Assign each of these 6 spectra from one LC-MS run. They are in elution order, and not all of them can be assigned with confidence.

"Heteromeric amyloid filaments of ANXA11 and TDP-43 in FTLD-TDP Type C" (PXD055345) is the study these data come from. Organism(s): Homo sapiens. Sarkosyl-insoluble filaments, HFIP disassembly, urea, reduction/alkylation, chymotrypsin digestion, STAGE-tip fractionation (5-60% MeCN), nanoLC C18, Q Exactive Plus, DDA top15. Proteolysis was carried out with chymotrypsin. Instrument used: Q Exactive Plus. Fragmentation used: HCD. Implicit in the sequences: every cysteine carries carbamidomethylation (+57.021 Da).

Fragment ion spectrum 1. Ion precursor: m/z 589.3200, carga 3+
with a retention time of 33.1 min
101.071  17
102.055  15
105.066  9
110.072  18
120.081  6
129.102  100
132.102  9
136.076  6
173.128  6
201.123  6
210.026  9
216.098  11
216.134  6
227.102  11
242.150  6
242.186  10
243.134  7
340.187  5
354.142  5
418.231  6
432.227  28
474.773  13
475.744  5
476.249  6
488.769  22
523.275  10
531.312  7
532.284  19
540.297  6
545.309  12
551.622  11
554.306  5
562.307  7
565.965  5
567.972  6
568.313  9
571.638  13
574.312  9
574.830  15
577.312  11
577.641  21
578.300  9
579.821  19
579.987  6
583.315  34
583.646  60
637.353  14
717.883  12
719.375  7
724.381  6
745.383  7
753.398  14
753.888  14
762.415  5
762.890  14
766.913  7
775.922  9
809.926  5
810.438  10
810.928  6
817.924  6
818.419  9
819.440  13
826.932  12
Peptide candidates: unidentified

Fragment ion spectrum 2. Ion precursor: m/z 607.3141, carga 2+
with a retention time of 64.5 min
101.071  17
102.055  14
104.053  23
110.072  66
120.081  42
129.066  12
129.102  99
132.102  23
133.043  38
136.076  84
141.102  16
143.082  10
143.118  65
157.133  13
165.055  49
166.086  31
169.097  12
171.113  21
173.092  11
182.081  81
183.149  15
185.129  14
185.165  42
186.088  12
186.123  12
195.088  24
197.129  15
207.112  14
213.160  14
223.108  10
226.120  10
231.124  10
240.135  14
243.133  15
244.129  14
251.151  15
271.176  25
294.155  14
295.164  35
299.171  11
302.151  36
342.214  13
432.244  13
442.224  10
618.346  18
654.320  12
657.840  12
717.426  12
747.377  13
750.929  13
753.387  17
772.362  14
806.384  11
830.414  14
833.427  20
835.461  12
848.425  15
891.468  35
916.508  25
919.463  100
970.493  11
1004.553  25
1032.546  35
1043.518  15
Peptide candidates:
1. GIEGRYATALY (95%)
PTMs: none; Cleavages seen: 5 of 10; Protein match: ATP synthase peripheral stalk subunit OSCP, mitochondrial (ATP5PO, P48047); Order not shown by the fragments: G1-I2, E3-A7
Fragment matches:
102.055,imm(E)
136.076,imm(Y)
143.118,a2
171.113,b2
182.081,y1
226.120,ATA-H2O internal
244.129,ATA internal
295.164,y2
747.377,b7
830.414,b8-H2O
848.425,b8
891.468,a9
919.463,b9
1004.553,a10
1032.546,b10
1043.518,y9

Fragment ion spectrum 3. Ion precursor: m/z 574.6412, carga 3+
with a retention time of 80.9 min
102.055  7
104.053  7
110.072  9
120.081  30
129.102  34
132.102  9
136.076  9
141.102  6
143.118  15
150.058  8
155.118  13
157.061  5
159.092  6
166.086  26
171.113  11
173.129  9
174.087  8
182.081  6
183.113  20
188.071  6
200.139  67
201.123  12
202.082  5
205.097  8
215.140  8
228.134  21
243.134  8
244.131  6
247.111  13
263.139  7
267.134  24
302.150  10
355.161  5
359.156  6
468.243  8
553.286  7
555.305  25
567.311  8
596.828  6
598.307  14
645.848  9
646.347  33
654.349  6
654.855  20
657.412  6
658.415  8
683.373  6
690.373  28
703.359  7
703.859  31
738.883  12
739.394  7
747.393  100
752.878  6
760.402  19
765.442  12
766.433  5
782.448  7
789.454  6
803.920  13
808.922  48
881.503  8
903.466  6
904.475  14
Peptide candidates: no reliable match

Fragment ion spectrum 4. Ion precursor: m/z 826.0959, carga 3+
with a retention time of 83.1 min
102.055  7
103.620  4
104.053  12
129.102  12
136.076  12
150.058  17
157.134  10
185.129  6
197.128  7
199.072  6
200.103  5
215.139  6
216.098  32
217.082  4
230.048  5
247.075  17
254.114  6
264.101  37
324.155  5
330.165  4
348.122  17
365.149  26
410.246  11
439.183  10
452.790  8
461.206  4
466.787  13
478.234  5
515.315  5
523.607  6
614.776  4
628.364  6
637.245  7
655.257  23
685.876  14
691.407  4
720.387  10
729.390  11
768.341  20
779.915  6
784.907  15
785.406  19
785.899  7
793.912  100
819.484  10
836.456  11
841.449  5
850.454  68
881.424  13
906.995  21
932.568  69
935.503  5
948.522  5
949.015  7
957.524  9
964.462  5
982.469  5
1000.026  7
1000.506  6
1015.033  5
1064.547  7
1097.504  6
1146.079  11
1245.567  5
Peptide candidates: no reliable match

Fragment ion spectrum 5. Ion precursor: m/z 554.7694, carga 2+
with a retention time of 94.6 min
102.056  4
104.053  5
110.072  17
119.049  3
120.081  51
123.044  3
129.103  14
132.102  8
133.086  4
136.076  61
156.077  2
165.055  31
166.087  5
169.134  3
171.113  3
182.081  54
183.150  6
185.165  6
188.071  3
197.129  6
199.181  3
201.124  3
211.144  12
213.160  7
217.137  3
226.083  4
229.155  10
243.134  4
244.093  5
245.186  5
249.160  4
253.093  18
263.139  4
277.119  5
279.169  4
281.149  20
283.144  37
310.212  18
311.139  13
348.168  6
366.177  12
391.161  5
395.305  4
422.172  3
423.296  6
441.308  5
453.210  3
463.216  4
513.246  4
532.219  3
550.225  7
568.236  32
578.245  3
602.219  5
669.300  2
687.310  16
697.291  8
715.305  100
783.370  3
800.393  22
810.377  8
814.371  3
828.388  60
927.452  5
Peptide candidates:
1. HDISDFLVY (99%)
PTMs: none; Cleavages seen: 7 of 8; Protein match: Peroxisomal membrane protein 4 (PXMP4, Q9Y6I8); Order not shown by the fragments: H1-D2
Fragment matches:
110.072,imm(H)
120.081,imm(F)
136.076,imm(Y)
182.081,y1
185.165,LV-CO internal
201.124,IS internal
213.160,LV internal
253.093,b2
263.139,y2-H2O
281.149,y2
348.168,b3-H2O
366.177,b3
453.210,b4
463.216,ISDF internal
550.225,b5-H2O
568.236,b5
687.310,a6
697.291,b6-H2O
715.305,b6
800.393,a7
810.377,b7-H2O
828.388,b7
927.452,b8

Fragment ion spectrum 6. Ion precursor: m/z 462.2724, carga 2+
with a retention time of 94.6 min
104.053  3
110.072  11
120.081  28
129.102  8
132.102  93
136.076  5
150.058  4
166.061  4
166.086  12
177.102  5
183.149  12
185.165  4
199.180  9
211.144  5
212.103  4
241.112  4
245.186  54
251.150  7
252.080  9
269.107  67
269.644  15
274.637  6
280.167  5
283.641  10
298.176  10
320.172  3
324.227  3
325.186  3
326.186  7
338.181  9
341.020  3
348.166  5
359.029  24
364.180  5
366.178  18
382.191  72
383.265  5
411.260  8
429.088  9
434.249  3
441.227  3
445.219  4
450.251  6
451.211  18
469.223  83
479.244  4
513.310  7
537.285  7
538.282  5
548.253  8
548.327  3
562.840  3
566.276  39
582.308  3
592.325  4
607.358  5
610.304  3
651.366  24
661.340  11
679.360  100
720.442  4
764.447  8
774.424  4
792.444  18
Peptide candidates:
1. MHLSPILL (95%)
PTMs: none; Cleavages seen: 6 of 7; Protein match: NADH-ubiquinone oxidoreductase chain 4 (MT-ND4, P03905); Order not shown by the fragments: M1-H2
Fragment matches:
104.053,imm(M)
110.072,imm(H)
132.102,y1
183.149,PI-CO internal
211.144,PI internal
241.112,a2
245.186,y2
251.150,HL internal
269.107,b2
274.637,b5-H2O²⁺
280.167,LSP-H2O internal
283.641,b5²⁺
298.176,LSP internal
320.172,HLS-H2O internal
324.227,PIL internal
338.181,HLS internal
364.180,b3-H2O
382.191,b3
411.260,LSPI internal
441.227,a4
451.211,b4-H2O
469.223,b4
538.282,a5
566.276,b5
651.366,a6
679.360,b6
764.447,a7
792.444,b7